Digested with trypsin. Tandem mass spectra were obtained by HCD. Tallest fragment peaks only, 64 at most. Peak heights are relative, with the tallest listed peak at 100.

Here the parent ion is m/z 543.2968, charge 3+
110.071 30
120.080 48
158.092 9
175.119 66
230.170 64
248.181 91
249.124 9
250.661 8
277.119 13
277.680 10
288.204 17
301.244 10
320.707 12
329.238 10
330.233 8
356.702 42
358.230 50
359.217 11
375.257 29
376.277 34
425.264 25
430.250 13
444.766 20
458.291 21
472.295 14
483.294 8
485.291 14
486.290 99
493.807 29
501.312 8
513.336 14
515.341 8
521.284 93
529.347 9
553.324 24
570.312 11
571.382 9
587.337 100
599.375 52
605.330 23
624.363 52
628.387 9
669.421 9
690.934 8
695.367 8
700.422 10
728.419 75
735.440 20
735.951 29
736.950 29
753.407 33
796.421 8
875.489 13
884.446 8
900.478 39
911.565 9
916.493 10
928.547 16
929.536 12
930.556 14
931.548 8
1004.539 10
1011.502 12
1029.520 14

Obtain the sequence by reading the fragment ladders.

Given a precursor m/z of 543.2968 and a charge of 3+, the neutral mass equals 1626.869 Da.

The y-ion series, read from the C-terminus, with a start of 19.018 (water plus a proton):
y1 175.119: +156.101 = R
y2 288.204: +113.085 = L/I
y3 425.264: +137.060 = H
y4 553.324: +128.060 = Q
y5 624.363: +71.039 = A
y6 753.407: +129.044 = E
y7 900.478: +147.071 = F
y8 1029.520: +129.042 = E
Remaining mass between the last y ion and MH+: 598.36 = a gap that this step does not resolve

b ions in order from the N-terminus, measured from a proton (1.007):
b1 358.230: +357.223 = Q with the terminal +229.16
b2 486.290: +128.060 = Q
b3 599.375: +113.085 = L/I
b4 728.419: +129.044 = E
b5 875.489: +147.070 = F
b6 1004.539: +129.050 = E

Peptide: [TMT6plex]-QQLEFEAQHIR | calculated mass: 1626.868 Da. The masses do not tell L from I, so that choice is not read from the ladders.

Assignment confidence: almost certain
Assignments: 486.290 -> b2, 728.419 -> b4, 175.119 -> y1, 230.170 -> intact tag, 599.375 -> b3, 624.363 -> y5, 358.230 -> b1, 120.080 -> imm F, 900.478 -> y7, 753.407 -> y6, 110.071 -> imm H, 425.264 -> y3, 553.324 -> y4, 458.291 -> a2, 288.204 -> y2, 1029.520 -> y8, 875.489 -> b5, 277.119 -> internal-EF, 1011.502 -> y8-H2O, 1004.539 -> b6, 700.422 -> a4, 249.124 -> internal-EF-CO, 158.092 -> y1-NH3, 571.382 -> a3, 330.233 -> a1